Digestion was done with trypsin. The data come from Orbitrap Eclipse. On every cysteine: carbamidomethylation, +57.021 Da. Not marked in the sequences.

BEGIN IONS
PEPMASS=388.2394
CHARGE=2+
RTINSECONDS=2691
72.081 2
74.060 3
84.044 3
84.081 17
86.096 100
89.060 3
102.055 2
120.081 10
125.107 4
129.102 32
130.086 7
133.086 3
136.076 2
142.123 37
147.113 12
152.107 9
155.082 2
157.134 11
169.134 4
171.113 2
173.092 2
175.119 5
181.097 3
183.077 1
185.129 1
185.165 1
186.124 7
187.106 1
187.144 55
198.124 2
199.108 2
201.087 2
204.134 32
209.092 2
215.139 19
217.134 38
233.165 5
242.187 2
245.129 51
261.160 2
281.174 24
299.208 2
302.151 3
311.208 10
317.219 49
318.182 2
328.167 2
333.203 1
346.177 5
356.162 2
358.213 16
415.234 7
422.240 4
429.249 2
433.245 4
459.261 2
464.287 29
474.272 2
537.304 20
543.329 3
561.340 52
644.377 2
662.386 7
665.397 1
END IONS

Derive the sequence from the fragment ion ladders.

The precursor ion at m/z 388.2394 carries charge 2+, so its neutral mass is 774.464 Da.

y ladder, read from the C-terminal end, beginning with water plus a proton (19.018):
y1 147.113: +128.095 = K
y2 204.134: +57.021 = G
y3 317.219: +113.085 = L/I
y4 464.287: +147.068 = F
y5 561.340: +97.053 = P
y6 662.386: +101.046 = T
Delta (MH+ - last y): 113.09 = L/I

b ions, from the N-terminus, starting at a proton (1.007):
b2 215.139: +214.132 = tentatively L/I + T, order unknown
b4 459.261: +244.122 = tentatively F + P, or L/I + M, order unknown
From the last b ion up to MH+ less water: 298.20 = a gap, left open

The spectrum matches ITPFLGK, whose calculated mass is 774.464 Da. The mass differences alone cannot distinguish L from I.

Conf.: 98%
What each peak is:
74.06  T immonium
84.08  K-NH3 immonium
86.10  L/I immonium
120.08  F immonium
129.10  y(1)-H2O
130.09  y(1)-NH3
147.11  y(1)
171.11  int. LG
181.10  int. TP-H2O
186.12  y(2)-H2O
187.11  y(2)-NH3
187.14  a(2)
199.11  int. TP
204.13  y(2)
215.14  b(2)
217.13  int. PF-CO
233.17  int. FL-CO
245.13  int. PF
261.16  int. FL
281.17  y(5)(2+)
299.21  y(3)-H2O
317.22  y(3)
318.18  int. FLG
328.17  int. TPF-H2O
346.18  int. TPF
358.21  int. PFL
415.23  int. PFLG
459.26  b(4)
464.29  y(4)
561.34  y(5)
644.38  y(6)-H2O
662.39  y(6)